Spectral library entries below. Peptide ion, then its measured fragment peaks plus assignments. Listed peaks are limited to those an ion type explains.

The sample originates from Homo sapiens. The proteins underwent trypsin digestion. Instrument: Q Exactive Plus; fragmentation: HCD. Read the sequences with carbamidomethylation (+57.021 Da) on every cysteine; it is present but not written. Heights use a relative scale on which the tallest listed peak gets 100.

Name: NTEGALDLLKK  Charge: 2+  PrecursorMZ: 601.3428
	102.054 25 [imm. E]
	129.100 100 [y(1)-H2O]
	130.084 34 [y(1)-NH3]
	147.113 76 [y(1)]
	188.103 72 [a(2)]
	198.087 27 [b(2)-H2O]
	199.071 16 [b(2)-NH3]
	216.098 71 [b(2)]
	242.149 6 [int. GAL]
	257.197 8 [y(2)-H2O]
	275.207 38 [y(2)]
	300.154 6 [int. ALD]
	327.130 19 [b(3)-H2O]
	342.204 14 [int. LDL]
	345.140 7 [b(3)]
	357.176 14 [int. GALD]
	388.292 18 [y(3)]
	413.242 6 [int. ALDL]
	484.790 11 [y(9)-H2O++]
	501.375 29 [y(4)]
	544.323 10 [y(10)++]
	592.336 8 [p-H2O++]
	592.835 11 [p-NH3++]
	616.401 23 [y(5)]
	729.485 25 [y(6)]
	800.526 15 [y(7)]
	857.544 92 [y(8)]
	968.575 16 [y(9)-H2O]
	986.589 52 [y(9)]
How sure: 0.99

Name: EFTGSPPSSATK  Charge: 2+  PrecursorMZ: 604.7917
	102.055 6 [a(1)]
	120.081 17 [imm. F]
	129.102 22 [y(1)-H2O]
	130.086 10 [y(1)-NH3]
	141.066 2 [int. TG-H2O]
	145.061 5 [int. GS]
	147.113 14 [y(1)]
	157.097 3 [int. SP-CO]
	159.076 7 [int. TG]
	167.081 2 [int. SP-H2O]
	185.092 3 [int. SP]
	228.097 7 [int. TGS-H2O]
	246.108 6 [int. TGS]
	248.160 4 [y(2)]
	249.123 51 [a(2)]
	259.108 11 [b(2)-H2O]
	264.134 2 [int. SPP-H2O]
	277.118 10 [b(2)]
	282.144 3 [int. SPP]
	319.198 3 [y(3)]
	344.187 15 [y(7)++]
	360.155 12 [b(3)-H2O]
	369.176 3 [int. SPPS]
	378.697 6 [y(8)-H2O++]
	406.230 5 [y(4)]
	417.176 3 [b(4)-H2O]
	440.213 6 [int. PPSSA]
	493.261 4 [y(5)]
	504.205 3 [b(5)-H2O]
	541.264 5 [int. PPSSAT]
	572.309 4 [y(6)-H2O]
	590.314 25 [y(6)]
	669.356 10 [y(7)-H2O]
	687.367 100 [y(7)]
	756.391 3 [y(8)-H2O]
	774.398 12 [y(8)]
	813.411 4 [y(9)-H2O]
	831.420 19 [y(9)]
	914.457 3 [y(10)-H2O]
	932.468 21 [y(10)]
How sure: 0.99